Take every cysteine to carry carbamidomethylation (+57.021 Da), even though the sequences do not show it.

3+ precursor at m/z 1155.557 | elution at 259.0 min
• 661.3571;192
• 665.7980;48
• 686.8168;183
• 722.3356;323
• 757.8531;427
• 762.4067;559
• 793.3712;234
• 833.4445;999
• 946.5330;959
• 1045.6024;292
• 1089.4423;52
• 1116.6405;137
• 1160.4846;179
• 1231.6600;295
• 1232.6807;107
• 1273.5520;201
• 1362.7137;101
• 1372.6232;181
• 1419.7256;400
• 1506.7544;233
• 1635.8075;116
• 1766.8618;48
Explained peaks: 661.3571 y6 | 762.4067 y7 +T | 833.4445 y8 +A | 946.5330 y9 +I | 1045.6024 y10 +V | 1116.6405 y11 +A | 1231.6600 y12 +D | 1362.7137 y13 +M | 1419.7256 y14 +G | 1506.7544 y15 +S | 1635.8075 y16 +E | 1766.8618 y17 +M | 1089.4423 b10 | 1160.4846 b11 +A | 1273.5520 b12 +L | 1372.6232 b13 +V
Best hit: IAPDMSDEETALVAAALMESGMDAVIATNTTLGR (confidence 0.90)
PTMs: none; Calculated mass: 3463.6521 Da; Bond coverage: 16 of 33; Protein match: Dihydroorotate dehydrogenase (quinone) (pyrD, Q88L40); Protein positions: 217-250; Protein's organism: Pseudomonas putida; Order taken from the database: I1-T10, A14-L17, N29-R34

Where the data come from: Taxonomy: Pseudomonas putida KT2440. Experimental condition: strain: PaW85 (KT2440 isogenic); material: whole cells; genotype: truA deletion; medium: M9 glucose + casamino acids; time: mid-log phase. The enzyme used for digestion was trypsin. The instrument in this experiment was LTQ Orbitrap XL.